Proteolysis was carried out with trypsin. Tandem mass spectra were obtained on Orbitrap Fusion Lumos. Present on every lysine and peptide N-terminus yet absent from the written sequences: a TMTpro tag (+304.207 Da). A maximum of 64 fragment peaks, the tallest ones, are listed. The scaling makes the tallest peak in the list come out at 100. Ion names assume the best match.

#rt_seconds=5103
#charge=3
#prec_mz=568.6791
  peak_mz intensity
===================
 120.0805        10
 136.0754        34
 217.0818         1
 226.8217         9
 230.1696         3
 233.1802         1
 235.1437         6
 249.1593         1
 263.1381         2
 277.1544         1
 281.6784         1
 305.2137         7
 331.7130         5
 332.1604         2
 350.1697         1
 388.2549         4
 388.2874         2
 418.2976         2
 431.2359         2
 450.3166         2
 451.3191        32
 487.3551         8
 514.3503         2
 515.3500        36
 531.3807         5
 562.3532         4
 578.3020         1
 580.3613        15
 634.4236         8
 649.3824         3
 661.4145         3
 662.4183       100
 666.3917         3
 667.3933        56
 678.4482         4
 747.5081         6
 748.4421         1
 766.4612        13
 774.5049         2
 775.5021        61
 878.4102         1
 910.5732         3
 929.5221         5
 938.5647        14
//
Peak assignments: y1 (451.3191), y2 (580.3613), y3 (667.3933), y4 (766.4612), y5 (929.5221), b2 (515.3500), b3 (662.4183), b4 (775.5021), b5 (938.5647), y2-H2O (562.3532), y2-H2O²⁺ (281.6784), y3-H2O (649.3824), a2 (487.3551), a3 (634.4236), a4 (747.5081), a5 (910.5732), int SE (217.0818), int YV-CO (235.1437), int IY-CO (249.1593), int YV (263.1381), int IY (277.1544), int YVS-H2O (332.1604), int YVS (350.1697), immonium F (120.0805), immonium Y (136.0754), intact tag (305.2137)
First choice: PIFIYVSEK [almost certain]
Chemical formula: C70[13C]14H132N12[15N]4O20
Calculated mass: 1703.0155 Da
Cleavages seen: 7 of 8
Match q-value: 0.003
Observed mass: 1703.015 Da
Residues whose order the peaks leave open: P1-I2